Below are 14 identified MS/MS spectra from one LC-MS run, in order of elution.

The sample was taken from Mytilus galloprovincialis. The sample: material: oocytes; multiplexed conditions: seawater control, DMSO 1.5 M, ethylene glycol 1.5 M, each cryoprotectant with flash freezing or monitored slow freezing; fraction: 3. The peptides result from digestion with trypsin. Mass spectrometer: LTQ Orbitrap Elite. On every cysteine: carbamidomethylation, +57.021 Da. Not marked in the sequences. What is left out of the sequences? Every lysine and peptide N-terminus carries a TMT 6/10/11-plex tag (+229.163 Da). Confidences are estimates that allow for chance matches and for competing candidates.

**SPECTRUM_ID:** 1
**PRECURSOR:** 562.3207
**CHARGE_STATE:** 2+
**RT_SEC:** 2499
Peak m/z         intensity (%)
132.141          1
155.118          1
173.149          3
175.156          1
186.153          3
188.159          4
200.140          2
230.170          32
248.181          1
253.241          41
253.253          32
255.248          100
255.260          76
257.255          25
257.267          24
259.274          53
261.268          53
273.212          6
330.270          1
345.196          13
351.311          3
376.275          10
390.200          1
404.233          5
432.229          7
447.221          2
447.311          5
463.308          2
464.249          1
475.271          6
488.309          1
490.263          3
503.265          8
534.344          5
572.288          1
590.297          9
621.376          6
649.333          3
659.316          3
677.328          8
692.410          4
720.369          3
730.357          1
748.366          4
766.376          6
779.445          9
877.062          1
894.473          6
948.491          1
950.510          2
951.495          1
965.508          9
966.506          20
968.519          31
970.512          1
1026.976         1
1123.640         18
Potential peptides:
* DSASSAK, almost certain
Modified residues: only the fixed ones
Order not shown by the fragments: none
Matched peaks:
376.275 y1
447.311 y2
534.344 y3
621.376 y4
692.410 y5
779.445 y6
345.196 b1
432.229 b2
503.265 b3
590.297 b4
677.328 b5
748.366 b6
572.288 b4-H2O
659.316 b5-H2O
730.357 b6-H2O
404.233 a2
475.271 a3
649.333 a5
720.369 a6
1123.640 precursor
230.170 intact tag

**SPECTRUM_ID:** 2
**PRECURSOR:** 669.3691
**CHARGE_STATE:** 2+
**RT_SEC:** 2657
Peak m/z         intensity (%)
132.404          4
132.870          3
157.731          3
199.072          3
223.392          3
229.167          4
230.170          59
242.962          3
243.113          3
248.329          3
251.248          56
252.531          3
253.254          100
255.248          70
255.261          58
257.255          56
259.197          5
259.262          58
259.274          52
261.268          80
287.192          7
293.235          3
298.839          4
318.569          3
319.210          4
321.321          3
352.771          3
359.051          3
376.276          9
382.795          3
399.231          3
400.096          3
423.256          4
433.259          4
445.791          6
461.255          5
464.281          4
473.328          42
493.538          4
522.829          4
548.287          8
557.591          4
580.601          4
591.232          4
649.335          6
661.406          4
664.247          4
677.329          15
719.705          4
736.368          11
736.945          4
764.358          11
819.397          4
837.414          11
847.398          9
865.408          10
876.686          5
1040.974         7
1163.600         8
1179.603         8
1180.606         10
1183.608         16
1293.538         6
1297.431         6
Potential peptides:
* GSSSESTPK, highly likely
Modified residues: only the fixed ones
Order not shown by the fragments: none
Matched peaks:
376.276 y1
473.328 y2
661.406 y4
287.192 b1
461.255 b3
548.287 b4
677.329 b5
764.358 b6
865.408 b7
847.398 b7-H2O
259.197 a1
433.259 a3
649.335 a5
736.368 a6
837.414 a7
230.170 intact tag

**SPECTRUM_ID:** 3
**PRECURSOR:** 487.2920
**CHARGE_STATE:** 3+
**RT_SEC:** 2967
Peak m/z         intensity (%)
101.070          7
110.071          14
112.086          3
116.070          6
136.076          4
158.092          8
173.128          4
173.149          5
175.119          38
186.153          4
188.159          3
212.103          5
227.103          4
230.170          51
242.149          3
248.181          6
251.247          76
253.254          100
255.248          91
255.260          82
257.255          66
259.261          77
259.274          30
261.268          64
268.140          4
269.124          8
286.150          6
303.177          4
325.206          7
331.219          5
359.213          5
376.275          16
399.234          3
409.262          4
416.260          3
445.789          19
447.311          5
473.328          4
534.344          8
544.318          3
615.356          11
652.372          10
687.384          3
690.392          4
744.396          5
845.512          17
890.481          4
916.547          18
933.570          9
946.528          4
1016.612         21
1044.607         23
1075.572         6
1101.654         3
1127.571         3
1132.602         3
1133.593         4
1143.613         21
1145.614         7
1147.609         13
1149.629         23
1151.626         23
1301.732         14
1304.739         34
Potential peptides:
* EKEAQLQR, highly likely
Modified residues: only the fixed ones
Order not shown by the fragments: none
Matched peaks:
175.119 y1
303.177 y2
416.260 y3
544.318 y4
615.356 y5
744.396 y6
1101.654 y7
359.213 b1
845.512 b3
916.547 b4
1044.607 b5
158.092 y1-NH3
286.150 y2-NH3
399.234 y3-NH3
331.219 a1
1016.612 a5
101.070 Q immonium
112.086 R-NH3 immonium
230.170 intact tag

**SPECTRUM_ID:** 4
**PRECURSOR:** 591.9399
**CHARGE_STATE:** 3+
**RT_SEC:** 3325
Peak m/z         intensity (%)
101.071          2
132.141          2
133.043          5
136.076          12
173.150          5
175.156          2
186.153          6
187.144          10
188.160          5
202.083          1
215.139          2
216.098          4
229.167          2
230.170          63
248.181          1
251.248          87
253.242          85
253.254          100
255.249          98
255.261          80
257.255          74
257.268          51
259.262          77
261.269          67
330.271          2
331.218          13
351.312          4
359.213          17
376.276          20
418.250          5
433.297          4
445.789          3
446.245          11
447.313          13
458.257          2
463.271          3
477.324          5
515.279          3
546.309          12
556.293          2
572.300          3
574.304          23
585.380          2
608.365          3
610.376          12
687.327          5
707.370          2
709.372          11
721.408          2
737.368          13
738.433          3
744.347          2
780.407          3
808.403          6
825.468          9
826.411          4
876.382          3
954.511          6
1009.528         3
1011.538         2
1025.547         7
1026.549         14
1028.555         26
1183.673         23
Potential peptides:
* GGGGGGDGCYNCGK, highly likely
Modified residues: only the fixed ones
Order not shown by the fragments: G1-G4, C9-Y10, N11-C12
Matched peaks:
376.276 y1
433.297 y2
707.370 y4
458.257 b4
515.279 b5
572.300 b6
687.327 b7
744.347 b8
133.043 C(cam) immonium
136.076 Y immonium
230.170 intact tag

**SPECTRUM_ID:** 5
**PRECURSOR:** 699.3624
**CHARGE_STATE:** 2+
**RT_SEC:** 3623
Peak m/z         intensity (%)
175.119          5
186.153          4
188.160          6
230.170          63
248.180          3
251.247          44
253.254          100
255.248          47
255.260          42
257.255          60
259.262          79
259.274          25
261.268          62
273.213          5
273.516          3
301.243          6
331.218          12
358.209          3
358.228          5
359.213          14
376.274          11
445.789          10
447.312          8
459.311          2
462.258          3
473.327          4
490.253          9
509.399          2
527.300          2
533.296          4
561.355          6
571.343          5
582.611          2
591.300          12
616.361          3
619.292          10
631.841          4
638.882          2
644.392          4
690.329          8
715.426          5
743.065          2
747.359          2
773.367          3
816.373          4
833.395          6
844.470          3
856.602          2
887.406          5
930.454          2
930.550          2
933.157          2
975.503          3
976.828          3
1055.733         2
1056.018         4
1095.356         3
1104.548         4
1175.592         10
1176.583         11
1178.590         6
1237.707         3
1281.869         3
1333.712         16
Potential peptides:
* EMEAM(ox)NAK, highly likely
Modified residues: oxidation on M5
Order not shown by the fragments: none
Matched peaks:
376.274 y1
447.312 y2
561.355 y3
359.213 b1
490.253 b2
619.292 b3
690.329 b4
644.392 y4-CH4SO
715.426 y5-CH4SO
844.470 y6-CH4SO
773.367 b5-CH4SO
887.406 b6-CH4SO
331.218 a1
462.258 a2
591.300 a3
230.170 intact tag

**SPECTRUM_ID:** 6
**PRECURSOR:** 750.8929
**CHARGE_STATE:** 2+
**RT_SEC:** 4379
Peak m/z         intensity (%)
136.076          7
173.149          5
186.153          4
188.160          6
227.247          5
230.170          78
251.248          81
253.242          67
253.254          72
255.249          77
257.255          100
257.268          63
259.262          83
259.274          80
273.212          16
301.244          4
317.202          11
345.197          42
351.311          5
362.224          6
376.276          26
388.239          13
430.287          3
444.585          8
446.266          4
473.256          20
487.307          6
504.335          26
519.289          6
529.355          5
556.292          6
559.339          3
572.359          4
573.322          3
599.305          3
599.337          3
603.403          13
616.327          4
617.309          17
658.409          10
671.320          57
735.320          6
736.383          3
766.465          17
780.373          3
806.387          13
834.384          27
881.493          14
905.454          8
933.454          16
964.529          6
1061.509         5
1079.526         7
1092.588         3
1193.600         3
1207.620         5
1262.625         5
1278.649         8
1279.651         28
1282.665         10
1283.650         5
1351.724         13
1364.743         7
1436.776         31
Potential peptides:
* DQM(ox)DYVQK, highly likely
Modified residues: oxidation on M3
Order not shown by the fragments: none
Matched peaks:
376.276 y1
504.335 y2
603.403 y3
766.465 y4
881.493 y5
345.197 b1
473.256 b2
735.320 b4
487.307 y2-NH3
964.529 y6-CH4SO
1092.588 y7-CH4SO
556.292 b3-CH4SO
671.320 b4-CH4SO
834.384 b5-CH4SO
933.454 b6-CH4SO
1061.509 b7-CH4SO
317.202 a1
136.076 Y immonium
230.170 intact tag

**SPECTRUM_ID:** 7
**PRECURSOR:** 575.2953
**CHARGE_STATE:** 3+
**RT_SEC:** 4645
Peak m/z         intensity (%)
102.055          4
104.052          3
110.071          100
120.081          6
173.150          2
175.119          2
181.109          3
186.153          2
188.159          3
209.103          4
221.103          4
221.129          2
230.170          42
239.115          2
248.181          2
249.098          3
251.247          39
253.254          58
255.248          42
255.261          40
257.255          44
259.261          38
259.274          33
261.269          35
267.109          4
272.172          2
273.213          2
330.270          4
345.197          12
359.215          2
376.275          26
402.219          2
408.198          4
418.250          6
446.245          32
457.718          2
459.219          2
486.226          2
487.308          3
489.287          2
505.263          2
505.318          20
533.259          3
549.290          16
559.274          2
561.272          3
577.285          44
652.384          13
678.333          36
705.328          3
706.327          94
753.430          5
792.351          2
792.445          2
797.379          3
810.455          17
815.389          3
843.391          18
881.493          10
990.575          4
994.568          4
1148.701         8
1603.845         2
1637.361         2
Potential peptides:
* DTMEHAGTFEK, almost certain
Modified residues: only the fixed ones
Order not shown by the fragments: none
Matched peaks:
376.275 y1
505.318 y2
652.384 y3
753.430 y4
810.455 y5
881.493 y6
345.197 b1
446.245 b2
577.285 b3
706.327 b4
843.391 b5
457.718 b6++
486.226 b7++
487.308 y2-H2O
792.445 y5-H2O
559.274 b3-H2O
418.250 a2
549.290 a3
678.333 a4
815.389 a5
181.109 internal HA-CO
209.103 internal HA
239.115 internal EH-CO
249.098 internal EH-H2O
267.109 internal EH
102.055 E immonium
104.052 M immonium
110.071 H immonium
120.081 F immonium
230.170 intact tag

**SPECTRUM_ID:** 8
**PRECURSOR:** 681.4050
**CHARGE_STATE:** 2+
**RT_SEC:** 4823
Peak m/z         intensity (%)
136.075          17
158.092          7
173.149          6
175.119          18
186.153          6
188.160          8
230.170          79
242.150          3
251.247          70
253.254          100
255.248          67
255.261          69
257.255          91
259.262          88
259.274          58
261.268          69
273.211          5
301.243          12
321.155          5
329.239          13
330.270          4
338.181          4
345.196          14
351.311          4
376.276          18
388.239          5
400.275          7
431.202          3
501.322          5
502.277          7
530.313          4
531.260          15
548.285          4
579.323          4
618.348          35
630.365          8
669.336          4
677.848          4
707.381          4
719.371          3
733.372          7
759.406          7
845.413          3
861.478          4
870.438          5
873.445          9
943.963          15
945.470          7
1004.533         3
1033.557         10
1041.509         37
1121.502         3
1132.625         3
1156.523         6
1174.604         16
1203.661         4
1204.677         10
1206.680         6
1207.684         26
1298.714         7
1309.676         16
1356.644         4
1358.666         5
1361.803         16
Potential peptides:
* VATEENLK, highly likely
Modified residues: only the fixed ones
Order not shown by the fragments: none
Matched peaks:
376.276 y1
861.478 y5
1033.557 y7
329.239 b1
400.275 b2
501.322 b3
630.365 b4
759.406 b5
873.445 b6
301.243 a1
1361.803 precursor
230.170 intact tag
Likely interfering peptide: DADKDGNYQLQYR [z=3] - y1 175.119, y2 338.181, b3 531.260, y4 579.323, y5 707.381, y6 870.438, y8 1041.509, b7 1174.604

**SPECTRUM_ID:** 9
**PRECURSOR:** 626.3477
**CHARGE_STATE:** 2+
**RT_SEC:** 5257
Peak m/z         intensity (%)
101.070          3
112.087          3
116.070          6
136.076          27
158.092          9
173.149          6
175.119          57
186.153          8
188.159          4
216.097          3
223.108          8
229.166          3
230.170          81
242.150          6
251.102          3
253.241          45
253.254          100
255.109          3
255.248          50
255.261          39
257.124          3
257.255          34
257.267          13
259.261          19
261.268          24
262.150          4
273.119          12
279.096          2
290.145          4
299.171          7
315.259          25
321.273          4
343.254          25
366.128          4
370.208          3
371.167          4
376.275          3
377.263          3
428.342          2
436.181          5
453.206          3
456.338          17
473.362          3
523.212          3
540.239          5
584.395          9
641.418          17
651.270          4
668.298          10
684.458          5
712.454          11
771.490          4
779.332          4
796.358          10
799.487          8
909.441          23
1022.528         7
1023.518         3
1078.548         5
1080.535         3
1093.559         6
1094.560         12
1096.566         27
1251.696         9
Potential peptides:
* ILQGASYDR, almost certain
Modified residues: only the fixed ones
Order not shown by the fragments: none
Matched peaks:
175.119 y1
290.145 y2
453.206 y3
540.239 y4
668.298 y6
796.358 y7
909.441 y8
343.254 b1
456.338 b2
584.395 b3
641.418 b4
712.454 b5
799.487 b6
158.092 y1-NH3
273.119 y2-NH3
436.181 y3-NH3
523.212 y4-NH3
651.270 y6-NH3
779.332 y7-NH3
315.259 a1
428.342 a2
684.458 a5
771.490 a6
216.097 internal GAS
257.124 internal QGA
299.171 internal LQG
366.128 internal SYD
370.208 internal LQGA
101.070 Q immonium
112.087 R-NH3 immonium
136.076 Y immonium
230.170 intact tag

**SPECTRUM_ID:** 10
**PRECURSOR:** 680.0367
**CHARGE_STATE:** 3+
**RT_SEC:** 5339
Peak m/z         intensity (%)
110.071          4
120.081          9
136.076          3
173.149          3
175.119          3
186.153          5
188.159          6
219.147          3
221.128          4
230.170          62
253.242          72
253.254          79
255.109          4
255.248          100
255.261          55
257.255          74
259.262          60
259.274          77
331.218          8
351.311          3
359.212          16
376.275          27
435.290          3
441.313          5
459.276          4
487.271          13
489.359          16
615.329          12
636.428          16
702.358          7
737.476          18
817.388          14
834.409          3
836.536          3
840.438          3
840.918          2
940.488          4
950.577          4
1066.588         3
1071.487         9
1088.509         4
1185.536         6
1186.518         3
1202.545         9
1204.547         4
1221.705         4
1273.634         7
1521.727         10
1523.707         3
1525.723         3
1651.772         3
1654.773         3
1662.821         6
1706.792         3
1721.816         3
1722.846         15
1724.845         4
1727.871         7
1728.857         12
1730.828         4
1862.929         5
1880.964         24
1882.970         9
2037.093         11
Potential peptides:
* EQQSDRDNVTFLK, almost certain
Modified residues: only the fixed ones
Order not shown by the fragments: R6-D7
Matched peaks:
376.275 y1
489.359 y2
636.428 y3
737.476 y4
836.536 y5
950.577 y6
1221.705 y8
840.438 y12++
359.212 b1
487.271 b2
615.329 b3
702.358 b4
817.388 b5
1088.509 b7
1202.545 b8
1662.821 b12
1071.487 b7-NH3
1185.536 b8-NH3
331.218 a1
459.276 a2
120.081 F immonium
230.170 intact tag

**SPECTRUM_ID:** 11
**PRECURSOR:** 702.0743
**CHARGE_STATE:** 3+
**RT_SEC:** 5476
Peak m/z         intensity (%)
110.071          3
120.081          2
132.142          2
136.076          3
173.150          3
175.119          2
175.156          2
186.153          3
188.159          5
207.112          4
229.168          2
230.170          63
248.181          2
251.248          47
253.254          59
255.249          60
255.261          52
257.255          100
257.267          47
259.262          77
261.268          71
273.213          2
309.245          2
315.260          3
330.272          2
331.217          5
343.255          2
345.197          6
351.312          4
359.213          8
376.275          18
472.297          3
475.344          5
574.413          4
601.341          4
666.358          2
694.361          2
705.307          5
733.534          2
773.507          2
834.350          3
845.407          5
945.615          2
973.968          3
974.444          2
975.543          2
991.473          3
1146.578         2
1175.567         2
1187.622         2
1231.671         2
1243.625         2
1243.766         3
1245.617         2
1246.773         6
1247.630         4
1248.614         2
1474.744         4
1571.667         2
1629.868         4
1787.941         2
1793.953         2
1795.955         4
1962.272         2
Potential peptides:
* ELEEDEKAQVVK, highly likely
Modified residues: only the fixed ones
Order not shown by the fragments: E4-D5, A8-Q9
Matched peaks:
376.275 y1
475.344 y2
574.413 y3
773.507 y5
359.213 b1
472.297 b2
601.341 b3
845.407 b5
974.444 b6
666.358 b7++
1629.868 b10
331.217 a1
230.170 intact tag

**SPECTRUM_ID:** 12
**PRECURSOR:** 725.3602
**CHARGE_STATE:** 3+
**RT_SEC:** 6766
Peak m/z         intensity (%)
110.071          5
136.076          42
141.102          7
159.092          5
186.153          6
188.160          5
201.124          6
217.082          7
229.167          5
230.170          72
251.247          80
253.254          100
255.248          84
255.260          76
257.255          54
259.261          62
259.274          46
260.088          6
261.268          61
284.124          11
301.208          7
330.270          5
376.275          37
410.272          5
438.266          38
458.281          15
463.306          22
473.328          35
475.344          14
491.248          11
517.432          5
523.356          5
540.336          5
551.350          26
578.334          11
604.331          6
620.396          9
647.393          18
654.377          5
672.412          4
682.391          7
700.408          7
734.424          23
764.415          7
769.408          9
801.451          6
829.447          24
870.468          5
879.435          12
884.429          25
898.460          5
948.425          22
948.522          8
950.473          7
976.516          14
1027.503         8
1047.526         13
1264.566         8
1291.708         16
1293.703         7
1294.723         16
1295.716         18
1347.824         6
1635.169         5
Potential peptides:
* M(ox)NINDDYTDISGDVK, highly likely
Modified residues: oxidation on M1
Order not shown by the fragments: M1-N2, N4-D6, Y7-I10, G12-D13
Matched peaks:
376.275 y1
475.344 y2
647.393 y4
734.424 y5
491.248 b2
604.331 b3
948.425 b6
540.336 b3-CH4SO
654.377 b4-CH4SO
769.408 b5-CH4SO
884.429 b6-CH4SO
136.076 Y immonium
230.170 intact tag

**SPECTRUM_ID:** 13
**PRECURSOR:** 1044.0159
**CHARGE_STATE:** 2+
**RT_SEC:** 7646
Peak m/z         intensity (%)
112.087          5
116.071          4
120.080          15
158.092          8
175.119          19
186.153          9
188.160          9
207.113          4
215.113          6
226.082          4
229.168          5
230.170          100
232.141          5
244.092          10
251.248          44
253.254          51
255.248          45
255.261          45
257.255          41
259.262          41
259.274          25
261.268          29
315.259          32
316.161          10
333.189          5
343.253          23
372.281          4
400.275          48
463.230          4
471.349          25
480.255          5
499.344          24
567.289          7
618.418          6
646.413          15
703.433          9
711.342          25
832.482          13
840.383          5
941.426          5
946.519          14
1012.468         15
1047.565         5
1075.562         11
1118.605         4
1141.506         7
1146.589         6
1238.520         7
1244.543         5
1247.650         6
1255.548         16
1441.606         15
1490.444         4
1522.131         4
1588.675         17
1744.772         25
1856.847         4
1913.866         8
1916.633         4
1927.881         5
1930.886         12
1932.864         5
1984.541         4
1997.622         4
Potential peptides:
* IGVFGENEATEGSSFTGR, almost certain
Modified residues: only the fixed ones
Order not shown by the fragments: G12-S13
Matched peaks:
175.119 y1
232.141 y2
333.189 y3
480.255 y4
567.289 y5
711.342 y7
840.383 y8
941.426 y9
1012.468 y10
1141.506 y11
1255.548 y12
1441.606 y14
1588.675 y15
1744.772 y17
343.253 b1
400.275 b2
499.344 b3
646.413 b4
703.433 b5
832.482 b6
946.519 b7
1075.562 b8
1146.589 b9
1247.650 b10
158.092 y1-NH3
215.113 y2-NH3
316.161 y3-NH3
463.230 y4-NH3
1238.520 y12-NH3
315.259 a1
372.281 a2
471.349 a3
618.418 a4
1047.565 a8
1118.605 a9
226.082 internal EN-H2O
244.092 internal EN
112.087 R-NH3 immonium
120.080 F immonium
230.170 intact tag

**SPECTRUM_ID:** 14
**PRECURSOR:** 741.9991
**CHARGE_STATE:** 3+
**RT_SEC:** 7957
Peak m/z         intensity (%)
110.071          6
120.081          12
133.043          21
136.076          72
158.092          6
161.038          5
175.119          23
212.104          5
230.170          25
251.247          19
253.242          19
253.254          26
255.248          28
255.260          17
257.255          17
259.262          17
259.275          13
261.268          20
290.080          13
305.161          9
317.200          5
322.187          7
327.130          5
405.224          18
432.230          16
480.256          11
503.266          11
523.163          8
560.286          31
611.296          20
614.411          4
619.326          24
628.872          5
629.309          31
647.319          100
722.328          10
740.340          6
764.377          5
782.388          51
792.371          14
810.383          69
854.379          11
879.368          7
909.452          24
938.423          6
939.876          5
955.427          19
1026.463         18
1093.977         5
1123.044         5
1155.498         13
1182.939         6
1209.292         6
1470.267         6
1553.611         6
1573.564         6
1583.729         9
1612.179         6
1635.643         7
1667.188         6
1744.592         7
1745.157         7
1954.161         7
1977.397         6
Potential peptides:
* SDAGSYVCEATNEMGTFR, almost certain
Modified residues: only the fixed ones
Order not shown by the fragments: G15-T16
Matched peaks:
175.119 y1
322.187 y2
480.256 y4
611.296 y5
740.340 y6
854.379 y7
955.427 y8
1026.463 y9
1155.498 y10
317.200 b1
432.230 b2
503.266 b3
560.286 b4
647.319 b5
810.383 b6
909.452 b7
158.092 y1-NH3
305.161 y2-NH3
405.224 y3-H2O
722.328 y6-H2O
629.309 b5-H2O
792.371 b6-H2O
619.326 a5
782.388 a6
290.080 internal CE
120.081 F immonium
133.043 C(cam) immonium
136.076 Y immonium
230.170 intact tag